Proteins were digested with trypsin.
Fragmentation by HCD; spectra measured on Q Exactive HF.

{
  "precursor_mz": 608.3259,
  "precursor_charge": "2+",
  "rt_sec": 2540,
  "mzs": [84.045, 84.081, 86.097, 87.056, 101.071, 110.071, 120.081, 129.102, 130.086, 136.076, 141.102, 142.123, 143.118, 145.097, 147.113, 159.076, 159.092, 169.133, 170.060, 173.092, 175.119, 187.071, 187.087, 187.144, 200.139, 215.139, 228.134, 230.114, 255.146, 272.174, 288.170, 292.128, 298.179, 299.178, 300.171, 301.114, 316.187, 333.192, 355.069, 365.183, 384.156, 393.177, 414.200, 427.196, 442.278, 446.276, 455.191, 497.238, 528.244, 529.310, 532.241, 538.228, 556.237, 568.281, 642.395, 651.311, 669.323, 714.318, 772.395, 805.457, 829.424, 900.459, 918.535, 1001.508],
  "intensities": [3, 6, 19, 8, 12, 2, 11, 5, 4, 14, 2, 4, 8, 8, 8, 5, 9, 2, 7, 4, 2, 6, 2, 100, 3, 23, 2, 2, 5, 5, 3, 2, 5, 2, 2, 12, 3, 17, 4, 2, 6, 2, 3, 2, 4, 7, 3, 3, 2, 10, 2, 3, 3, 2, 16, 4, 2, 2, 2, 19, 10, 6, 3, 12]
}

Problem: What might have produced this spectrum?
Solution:
#1 TLTAGYYLWK: very strong, 99%

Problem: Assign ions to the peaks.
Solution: y1 147.113, y2 333.192, y3 446.276, y6 829.424, y7 900.459, y8 1001.508, b2 215.139, b3 316.187, y1-H2O 129.102, y1-NH3 130.086, b3-H2O 298.179, a2 187.144, int TA-CO 145.097, int TA 173.092, int TAG 230.114, int LW-CO 272.174, int AGY 292.128, int LW 300.171, int GYY 384.156, int TAGY 393.177, int AGYY 455.191, int GYYL 497.238, imm(K-NH3) 84.081, imm(L/I) 86.097, imm(Y) 136.076, imm(W) 159.092

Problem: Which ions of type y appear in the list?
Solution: y1, y2, y3, y6, y7 and y8.